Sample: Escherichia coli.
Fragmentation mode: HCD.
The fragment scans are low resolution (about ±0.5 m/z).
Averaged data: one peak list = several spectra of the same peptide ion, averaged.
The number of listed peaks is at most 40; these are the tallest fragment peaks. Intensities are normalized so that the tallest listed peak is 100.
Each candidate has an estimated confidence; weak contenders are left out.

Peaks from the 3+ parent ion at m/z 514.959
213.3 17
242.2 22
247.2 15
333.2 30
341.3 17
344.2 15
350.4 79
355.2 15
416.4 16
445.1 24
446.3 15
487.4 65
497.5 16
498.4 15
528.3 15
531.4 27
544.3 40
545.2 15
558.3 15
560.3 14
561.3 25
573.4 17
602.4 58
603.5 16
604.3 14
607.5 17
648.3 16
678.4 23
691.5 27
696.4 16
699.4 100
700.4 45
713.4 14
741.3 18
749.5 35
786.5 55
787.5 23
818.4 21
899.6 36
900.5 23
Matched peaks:
y3 +QLR	416.4
y4 +A	487.4
y5 +D	602.4
y6 +P	699.4
y6(2+)	350.4
y7 +S	786.5
y8 +L	899.6
b5	531.4
y13-18(2+)	713.4
a3	242.2
y5 isotope	603.5
y6 isotope	700.4
y7 isotope	787.5
y8 isotope	900.5
Ranked matches:
#1 VVANFLLSPDAQLR | 0.99
Mods: none
Matched intensity: 53%
From protein: Protein YnjB (ynjB, P76223)
Taxon: Escherichia coli